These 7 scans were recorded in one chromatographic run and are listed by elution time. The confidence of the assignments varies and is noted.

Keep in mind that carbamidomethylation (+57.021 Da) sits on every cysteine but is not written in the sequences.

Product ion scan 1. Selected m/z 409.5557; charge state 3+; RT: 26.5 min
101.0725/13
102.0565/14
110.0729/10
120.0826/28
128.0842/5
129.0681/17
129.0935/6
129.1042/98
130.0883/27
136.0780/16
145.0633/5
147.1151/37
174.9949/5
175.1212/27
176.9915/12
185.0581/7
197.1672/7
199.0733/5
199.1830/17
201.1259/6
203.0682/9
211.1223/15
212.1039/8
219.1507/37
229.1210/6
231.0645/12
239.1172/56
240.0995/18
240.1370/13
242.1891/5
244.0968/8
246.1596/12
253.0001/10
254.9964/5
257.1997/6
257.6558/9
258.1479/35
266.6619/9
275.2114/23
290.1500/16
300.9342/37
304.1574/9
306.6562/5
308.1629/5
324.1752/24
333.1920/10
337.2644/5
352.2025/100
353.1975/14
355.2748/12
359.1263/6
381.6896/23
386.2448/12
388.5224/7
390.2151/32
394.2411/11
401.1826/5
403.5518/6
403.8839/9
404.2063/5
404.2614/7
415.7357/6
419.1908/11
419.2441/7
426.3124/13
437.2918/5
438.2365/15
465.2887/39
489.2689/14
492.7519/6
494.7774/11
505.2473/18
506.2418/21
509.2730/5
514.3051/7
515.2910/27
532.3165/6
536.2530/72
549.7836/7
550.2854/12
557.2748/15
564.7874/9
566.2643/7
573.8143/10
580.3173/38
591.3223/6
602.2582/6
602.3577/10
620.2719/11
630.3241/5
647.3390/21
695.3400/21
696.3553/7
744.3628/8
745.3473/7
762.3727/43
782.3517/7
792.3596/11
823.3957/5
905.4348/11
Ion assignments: none made
Top hit: no reliable match

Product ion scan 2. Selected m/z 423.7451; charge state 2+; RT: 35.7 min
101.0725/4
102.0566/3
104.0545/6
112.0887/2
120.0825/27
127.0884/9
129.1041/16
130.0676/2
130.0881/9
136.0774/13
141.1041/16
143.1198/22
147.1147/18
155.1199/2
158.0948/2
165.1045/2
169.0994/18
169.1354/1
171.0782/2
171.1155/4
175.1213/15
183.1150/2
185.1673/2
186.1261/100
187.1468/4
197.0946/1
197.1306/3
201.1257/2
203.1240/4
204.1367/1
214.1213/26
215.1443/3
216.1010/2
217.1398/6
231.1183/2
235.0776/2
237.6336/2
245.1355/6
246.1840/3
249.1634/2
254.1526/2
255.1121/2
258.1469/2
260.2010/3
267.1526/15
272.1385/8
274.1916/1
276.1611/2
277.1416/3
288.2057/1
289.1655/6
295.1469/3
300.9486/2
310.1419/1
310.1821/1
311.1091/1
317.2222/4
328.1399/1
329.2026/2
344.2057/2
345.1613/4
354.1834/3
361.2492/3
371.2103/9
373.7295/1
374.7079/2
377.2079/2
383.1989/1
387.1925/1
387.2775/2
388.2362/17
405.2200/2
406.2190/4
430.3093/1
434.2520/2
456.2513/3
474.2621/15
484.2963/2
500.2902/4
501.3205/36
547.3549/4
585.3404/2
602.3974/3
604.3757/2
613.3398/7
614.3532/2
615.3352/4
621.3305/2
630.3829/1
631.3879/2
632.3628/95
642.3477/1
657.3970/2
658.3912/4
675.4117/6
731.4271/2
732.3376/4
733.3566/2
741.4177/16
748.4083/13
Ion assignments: immonium M 104.0545, immonium R-NH3 112.0887, y1-NH3 158.0948, y1 175.1213, a2 186.1261, b2-NH3 197.0946, VM-CO internal 203.1240, b2 214.1213, ML-CO internal 217.1398, VM internal 231.1183, ML internal 245.1355, y2-NH3 272.1385, y2 289.1655, b3-NH3 328.1399, VML internal 344.2057, b3 345.1613, y3-NH3 371.2103, y3 388.2362, y4-NH3 484.2963, y4 501.3205, y5-NH3 615.3352, y5 632.3628, y6 731.4271
Top hit: NVMLVNR via the M+1 peak (confident)
Elemental formula: C35H64N12O10S | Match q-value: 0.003 | Order taken from the database: none

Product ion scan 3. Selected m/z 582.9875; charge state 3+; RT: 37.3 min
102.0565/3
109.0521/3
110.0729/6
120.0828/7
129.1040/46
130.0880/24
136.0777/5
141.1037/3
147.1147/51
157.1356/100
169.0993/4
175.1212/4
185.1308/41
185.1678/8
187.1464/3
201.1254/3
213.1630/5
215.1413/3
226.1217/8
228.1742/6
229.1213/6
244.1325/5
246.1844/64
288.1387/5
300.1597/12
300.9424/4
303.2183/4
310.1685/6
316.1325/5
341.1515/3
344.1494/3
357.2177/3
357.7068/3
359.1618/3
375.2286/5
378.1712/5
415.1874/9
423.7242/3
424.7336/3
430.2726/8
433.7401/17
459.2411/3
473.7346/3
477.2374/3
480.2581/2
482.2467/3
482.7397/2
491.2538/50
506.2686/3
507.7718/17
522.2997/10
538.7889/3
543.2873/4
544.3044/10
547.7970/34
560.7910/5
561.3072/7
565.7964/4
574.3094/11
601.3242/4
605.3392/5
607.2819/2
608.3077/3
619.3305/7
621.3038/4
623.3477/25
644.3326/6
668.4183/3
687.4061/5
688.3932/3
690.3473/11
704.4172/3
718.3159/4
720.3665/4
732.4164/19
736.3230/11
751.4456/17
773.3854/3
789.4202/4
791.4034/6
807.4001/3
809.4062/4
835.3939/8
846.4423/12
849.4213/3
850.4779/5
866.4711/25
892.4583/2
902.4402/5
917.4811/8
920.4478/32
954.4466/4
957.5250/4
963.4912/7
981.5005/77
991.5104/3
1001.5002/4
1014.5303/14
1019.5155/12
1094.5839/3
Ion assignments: immonium E 102.0565, y1 175.1212, y2 303.2183, b5^2 310.1685, b6-H2O^2 357.7068, y7^2 423.7242, y8^2 459.2411, y9^2 507.7718, y4 561.3072, b5-H2O 601.3242, b5 619.3305, b6-CH4SO 668.4183, y5 690.3473, a6 704.4172, b6 732.4164, y6 789.4202, y7 846.4423, y8 917.4811, b9 957.5250, y9 1014.5303
Top hit: RTM[Oxidation]ITLPAGVEEEKR via the M+1 peak (fairly confident)
Elemental formula: C73H128N22O25S | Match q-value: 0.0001 | Order taken from the database: R1-T5

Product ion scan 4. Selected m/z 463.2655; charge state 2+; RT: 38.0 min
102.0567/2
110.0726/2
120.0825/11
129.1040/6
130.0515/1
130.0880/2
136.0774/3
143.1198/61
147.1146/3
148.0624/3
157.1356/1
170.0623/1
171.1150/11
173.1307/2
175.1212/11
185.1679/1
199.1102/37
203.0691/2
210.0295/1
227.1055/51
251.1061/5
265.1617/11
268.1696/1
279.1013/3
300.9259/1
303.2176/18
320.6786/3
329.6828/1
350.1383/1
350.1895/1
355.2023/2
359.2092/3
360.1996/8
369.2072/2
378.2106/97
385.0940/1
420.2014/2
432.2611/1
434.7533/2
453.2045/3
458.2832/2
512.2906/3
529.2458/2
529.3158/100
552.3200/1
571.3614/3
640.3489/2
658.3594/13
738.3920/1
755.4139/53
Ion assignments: immonium E 102.0567, a2 143.1198, b2 171.1150, y1 175.1212, PE-CO internal 199.1102, PE internal 227.1055, y4^2 265.1617, b3 268.1696, y2 303.2176, y5-H2O^2 320.6786, y5^2 329.6828, PEK internal 355.2023, y6-H2O^2 369.2072, y6^2 378.2106, y3 432.2611, y7^2 434.7533, PEPE internal 453.2045, y4-NH3 512.2906, y4 529.3158, y5-H2O 640.3489, y5 658.3594, y6-NH3 738.3920, y6 755.4139
Top hit: GLPEPEKR (confident)
Elemental formula: C40H68N12O13 | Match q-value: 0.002 | Termini: one end was not made by the enzyme | Order taken from the database: none

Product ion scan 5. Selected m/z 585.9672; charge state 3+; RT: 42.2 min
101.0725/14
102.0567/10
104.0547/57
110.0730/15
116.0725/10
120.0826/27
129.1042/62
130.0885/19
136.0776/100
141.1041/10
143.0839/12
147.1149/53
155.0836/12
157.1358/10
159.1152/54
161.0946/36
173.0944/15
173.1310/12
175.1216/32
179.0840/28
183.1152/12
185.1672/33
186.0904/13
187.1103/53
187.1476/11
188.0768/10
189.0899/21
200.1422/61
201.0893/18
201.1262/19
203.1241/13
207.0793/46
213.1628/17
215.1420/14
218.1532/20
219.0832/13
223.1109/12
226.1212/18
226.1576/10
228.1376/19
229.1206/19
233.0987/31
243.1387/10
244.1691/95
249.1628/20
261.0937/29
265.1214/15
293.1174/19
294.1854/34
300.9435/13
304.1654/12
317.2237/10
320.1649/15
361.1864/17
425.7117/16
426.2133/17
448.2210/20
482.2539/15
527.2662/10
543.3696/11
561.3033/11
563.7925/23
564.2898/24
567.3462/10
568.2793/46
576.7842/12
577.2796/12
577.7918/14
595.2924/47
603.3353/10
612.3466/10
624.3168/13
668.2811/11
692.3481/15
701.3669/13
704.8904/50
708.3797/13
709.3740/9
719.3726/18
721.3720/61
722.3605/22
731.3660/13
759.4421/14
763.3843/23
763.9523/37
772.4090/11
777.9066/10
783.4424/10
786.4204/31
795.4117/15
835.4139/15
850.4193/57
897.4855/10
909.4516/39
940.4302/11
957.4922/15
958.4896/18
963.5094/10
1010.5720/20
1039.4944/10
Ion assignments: immonium Q 101.0725, immonium M 104.0547, immonium H 110.0730, y1-H2O 129.1042, y1-NH3 130.0885, immonium Y 136.0776, y1 147.1149, a2 159.1152, b2 187.1103, PGA internal 226.1212, y6^2 361.1864, y4 527.2662, y5 624.3168, y13^2 719.3726, y6 721.3720, y7 835.4139
Top hit: SVMPGATYLNPPHQDK via the M+1 peak (fairly confident)
Elemental formula: C77H119N21O24S | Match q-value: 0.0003 | Order taken from the database: S1-V2, P4-L9, H13-D15

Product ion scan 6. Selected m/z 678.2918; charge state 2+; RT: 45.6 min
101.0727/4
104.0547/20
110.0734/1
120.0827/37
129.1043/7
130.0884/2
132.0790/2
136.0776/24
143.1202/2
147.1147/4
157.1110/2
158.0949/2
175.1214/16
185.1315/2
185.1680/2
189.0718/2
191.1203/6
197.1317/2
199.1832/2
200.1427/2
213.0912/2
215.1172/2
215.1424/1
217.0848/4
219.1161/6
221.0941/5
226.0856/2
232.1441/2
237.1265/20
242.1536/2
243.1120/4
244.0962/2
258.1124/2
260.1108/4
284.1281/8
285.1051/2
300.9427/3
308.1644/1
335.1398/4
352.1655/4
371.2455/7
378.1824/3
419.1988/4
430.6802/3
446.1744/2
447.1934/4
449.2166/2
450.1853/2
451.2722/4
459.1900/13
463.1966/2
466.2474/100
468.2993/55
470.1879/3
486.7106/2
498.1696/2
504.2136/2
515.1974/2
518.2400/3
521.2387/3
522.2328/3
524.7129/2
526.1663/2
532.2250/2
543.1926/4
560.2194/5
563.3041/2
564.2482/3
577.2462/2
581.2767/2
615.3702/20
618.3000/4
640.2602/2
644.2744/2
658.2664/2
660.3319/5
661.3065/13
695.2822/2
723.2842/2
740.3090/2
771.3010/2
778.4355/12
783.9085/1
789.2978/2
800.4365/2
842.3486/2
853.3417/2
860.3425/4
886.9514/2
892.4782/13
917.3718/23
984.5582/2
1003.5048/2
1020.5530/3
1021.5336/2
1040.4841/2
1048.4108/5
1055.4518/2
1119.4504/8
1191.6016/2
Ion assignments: immonium M 104.0547, immonium H 110.0734, immonium F 120.0827, y2-H2O 219.1161, y2 237.1265, MAG internal 260.1108, b2 285.1051, y3 308.1644, b8^2 430.6802, b9-H2O^2 450.1853, b9^2 459.1900, b4 470.1879, b10^2 524.7129, b6-H2O 640.2602, b6 658.2664, b7-H2O 771.3010, b8-H2O 842.3486, b8 860.3425, b9 917.3718, b10 1048.4108, b11-CH4SO 1055.4518, b11 1119.4504
Top hit: M[Oxidation]HNASTMAGMAFA (fairly confident)
Elemental formula: C55H86N16O18S3 | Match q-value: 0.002 | Termini: one end was not made by the enzyme | Order taken from the database: M1-H2, N3-A4, S5-T6, M7-A8, F12-A13

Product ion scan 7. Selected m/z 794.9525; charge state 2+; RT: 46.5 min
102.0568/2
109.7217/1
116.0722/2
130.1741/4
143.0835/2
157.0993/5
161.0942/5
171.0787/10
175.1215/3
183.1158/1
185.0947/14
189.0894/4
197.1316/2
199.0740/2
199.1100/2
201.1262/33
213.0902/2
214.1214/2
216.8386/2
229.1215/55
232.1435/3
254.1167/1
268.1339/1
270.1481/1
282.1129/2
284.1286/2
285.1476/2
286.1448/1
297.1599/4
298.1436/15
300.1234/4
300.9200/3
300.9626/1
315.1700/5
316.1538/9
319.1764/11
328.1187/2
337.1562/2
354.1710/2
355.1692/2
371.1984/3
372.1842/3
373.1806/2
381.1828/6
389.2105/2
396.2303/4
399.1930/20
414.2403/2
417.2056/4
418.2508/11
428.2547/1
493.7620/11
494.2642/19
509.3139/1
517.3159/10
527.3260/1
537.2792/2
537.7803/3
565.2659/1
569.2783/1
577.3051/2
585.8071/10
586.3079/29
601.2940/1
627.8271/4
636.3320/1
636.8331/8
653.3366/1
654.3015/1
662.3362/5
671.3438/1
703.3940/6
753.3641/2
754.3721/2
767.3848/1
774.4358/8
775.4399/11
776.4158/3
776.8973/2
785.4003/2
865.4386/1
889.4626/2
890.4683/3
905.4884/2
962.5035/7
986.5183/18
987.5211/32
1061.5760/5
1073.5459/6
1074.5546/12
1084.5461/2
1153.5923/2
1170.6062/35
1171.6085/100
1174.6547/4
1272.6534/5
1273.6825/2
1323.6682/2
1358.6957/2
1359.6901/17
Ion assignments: immonium E 102.0568, b2 214.1214, b3-H2O 297.1599, b3-NH3 298.1436, b3 315.1700, b4-H2O 396.2303, b4 414.2403, b5-H2O 509.3139, b5 527.3260, y8 905.4884, y9 962.5035, y10 1061.5760, y11 1174.6547
Top hit: VNTVIVGYENGPVVK via the M+1 peak (fairly confident)
Elemental formula: C72H118N18O22 | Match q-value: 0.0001 | Order taken from the database: V1-N2, Y8-K15

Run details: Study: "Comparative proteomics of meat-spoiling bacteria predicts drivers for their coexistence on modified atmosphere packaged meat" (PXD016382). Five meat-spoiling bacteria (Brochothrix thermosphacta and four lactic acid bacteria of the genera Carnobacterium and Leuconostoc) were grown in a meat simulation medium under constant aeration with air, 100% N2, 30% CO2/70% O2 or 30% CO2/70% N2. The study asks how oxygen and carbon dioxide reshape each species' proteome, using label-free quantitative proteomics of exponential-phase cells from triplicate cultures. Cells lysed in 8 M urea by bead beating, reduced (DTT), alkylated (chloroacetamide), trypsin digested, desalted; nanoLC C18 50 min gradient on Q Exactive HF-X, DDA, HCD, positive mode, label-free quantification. The sample: material: bacterial cells; medium: meat simulation medium; time: exponential growth phase. Enzyme: trypsin. MS/MS on Q Exactive HF-X, fragmentation by HCD.